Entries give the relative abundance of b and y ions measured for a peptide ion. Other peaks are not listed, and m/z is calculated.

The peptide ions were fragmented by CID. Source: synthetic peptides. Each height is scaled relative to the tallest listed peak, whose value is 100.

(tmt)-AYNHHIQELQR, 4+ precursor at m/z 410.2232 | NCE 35
175.119 14 y1+
208.634 4 y3++
273.156 1 y4++
284.815 6 b5+++
301.207 6 b1+
303.178 64 y2+
322.510 6 b6+++
337.185 9 y5++
354.193 10 y8+++
358.190 7 b4++
365.196 83 b7+++
392.207 9 y9+++
393.727 27 y6++
416.262 24 y3+
426.719 100 b5++
446.562 14 y10+++
462.257 17 y7++
464.271 10 b2+
483.261 74 b6++
488.591 7 b10+++
530.786 17 y8++
545.304 54 y4+
547.291 36 b7++
578.314 7 b3+
611.812 69 b8++
668.354 3 b9++
669.339 1 y10++
673.363 6 y5+
715.372 17 b4+

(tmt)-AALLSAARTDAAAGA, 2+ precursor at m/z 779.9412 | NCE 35
301.207 12 b1+
372.244 18 b2+
485.328 24 b3+
492.314 7 b8++
542.837 4 b9++
598.413 18 b4+
600.351 100 b10++
629.841 2 y14++
635.869 15 b11++
671.388 34 b12++
685.445 36 b5+
706.907 59 b13++
732.363 5 y8+
735.417 39 b14++
756.482 11 b6+
803.401 6 y9+
827.519 9 b7+
874.438 8 y10+
961.470 28 y11+
983.620 2 b8+
1074.554 23 y12+
1084.668 1 b9+
1187.638 14 y13+
1199.695 2 b10+
1258.675 17 y14+
1270.732 2 b11+
1341.769 2 b12+

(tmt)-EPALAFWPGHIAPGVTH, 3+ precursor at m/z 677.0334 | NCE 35
257.124 16 y2+
356.193 5 y3+
359.213 9 b1+
413.214 4 y4+
416.227 22 y8++
444.738 5 y9++
456.266 4 b2+
493.264 69 y10++
510.267 52 y5+
527.303 7 b3+
581.304 48 y6+
586.304 28 y11++
640.387 21 b4+
659.838 9 y12++
668.356 42 b10++
694.388 17 y7+
695.357 8 y13++
711.424 51 b5+
724.898 69 b11++
751.899 7 y14++
760.417 62 b12++
787.417 4 y15++
808.943 14 b13++
831.447 30 y8+
835.944 14 y16++
837.454 20 b14++
858.492 100 b6+
886.988 66 b15++
888.469 39 y9+
937.512 76 b16++
985.521 63 y10+
1044.572 81 b7+
1171.601 3 y11+
1198.646 25 b9+
1318.669 2 y12+
1448.789 1 b11+
1519.826 1 b12+

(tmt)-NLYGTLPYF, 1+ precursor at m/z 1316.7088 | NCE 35
457.297 8 b2+
620.361 16 b3+
677.382 13 b4+
778.430 51 b5+
860.419 1 y7+
891.514 100 b6+
988.567 3 b7+
1151.630 21 b8+

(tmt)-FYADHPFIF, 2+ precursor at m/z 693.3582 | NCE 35
279.170 1 y2+
330.679 1 y5++
432.216 11 b5++
480.742 6 b6++
523.292 12 y4+
540.302 25 b2+
554.277 55 b7++
610.819 2 b8++
611.339 100 b3+
660.350 1 y5+
726.366 13 b4+
863.425 37 b5+

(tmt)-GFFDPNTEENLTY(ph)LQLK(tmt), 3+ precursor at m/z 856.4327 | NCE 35
376.276 100 y1+
434.260 3 b2+
487.270 5 y5++
489.360 71 y2+
537.794 16 y6++
581.328 14 b3+
594.336 12 y7++
617.418 50 y3+
651.357 12 y8++
696.355 28 b4+
715.878 17 y9++
730.502 69 y4+
793.408 16 b5+
830.923 24 y11++
887.945 2 y12++
907.451 10 b6+
936.471 12 y13++
973.532 28 y5+
993.985 3 y14++
1008.499 7 b7+
1067.519 3 y15++
1074.580 36 y6+
1137.541 19 b8+
1141.053 7 y16++
1187.664 5 y7+
1266.584 17 b9+
1301.707 2 y8+
1380.627 10 b10+
1493.711 22 b11+
1594.759 3 b12+